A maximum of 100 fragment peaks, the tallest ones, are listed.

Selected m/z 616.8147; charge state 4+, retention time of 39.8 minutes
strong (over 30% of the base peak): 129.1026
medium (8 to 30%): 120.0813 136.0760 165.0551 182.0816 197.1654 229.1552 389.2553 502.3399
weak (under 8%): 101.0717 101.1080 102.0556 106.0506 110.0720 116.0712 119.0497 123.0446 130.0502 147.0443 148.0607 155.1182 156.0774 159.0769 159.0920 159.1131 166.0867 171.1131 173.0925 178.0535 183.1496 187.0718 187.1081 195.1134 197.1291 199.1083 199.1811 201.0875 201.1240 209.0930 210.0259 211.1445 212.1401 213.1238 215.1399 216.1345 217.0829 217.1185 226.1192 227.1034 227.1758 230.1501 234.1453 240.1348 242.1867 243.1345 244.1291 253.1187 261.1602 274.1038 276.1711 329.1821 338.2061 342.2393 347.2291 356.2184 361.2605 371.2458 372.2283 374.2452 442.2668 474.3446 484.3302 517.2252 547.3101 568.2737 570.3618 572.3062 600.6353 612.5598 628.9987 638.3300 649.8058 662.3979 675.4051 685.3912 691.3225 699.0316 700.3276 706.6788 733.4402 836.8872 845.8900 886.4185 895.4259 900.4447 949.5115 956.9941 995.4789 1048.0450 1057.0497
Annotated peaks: 106.0506: y1 +S, 234.1453: y2 +K, 347.2291: y3 +I, 547.3101: y5 +AE, 675.4051: y6 +K, 338.2061: y6(2+), 244.1291: b2 +KD, 517.2252: b5 +ASD, 568.2737: b10(2+), 649.8058: b11(2+) +Y, 700.3276: b12(2+) +T, 845.8900: b15(2+) +FGS, 895.4259: b16(2+) +V, 706.6788: b19(3+) +KAE, 217.1185: y2-NH3, 226.1192: b2-H2O, 227.1034: b2-NH3, 691.3225: b12-H2O(2+), 836.8872: b15-H2O(2+), 886.4185: b16-H2O(2+), 101.1080: a1, 216.1345: a2, 612.5598: p-NH3(4+), 274.1038: int(DAS), 329.1821: int(KAE), 442.2668: int(KAEI), 102.0556: immonium E, 120.0813: immonium F, 136.0760: immonium Y
Best hit: KDASDLFSRDYTFGSVKAEIKS (99%)
Calculated mass: 2463.2282 Da | Precursor mass error: +0.6 ppm | Protein match: Uncharacterized protein (BOX15_Mlig009193g1, A0A267G065) | Protein positions: 11-32 | Organism: Macrostomum lignano | Measured neutral mass: 2463.230 Da | Order not fixed by the main ion series: K1-D2, A3-D5, L6-D10, F13-S15, A18-E19

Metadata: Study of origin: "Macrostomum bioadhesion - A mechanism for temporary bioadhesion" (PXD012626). Biological source: Macrostomum lignano. Experimental condition: strain: DV1; material: tail tissue; extract: deglycosylated. Digestion of the proteins employed Lys-N. Fragmentation: HCD; instrument: Q Exactive.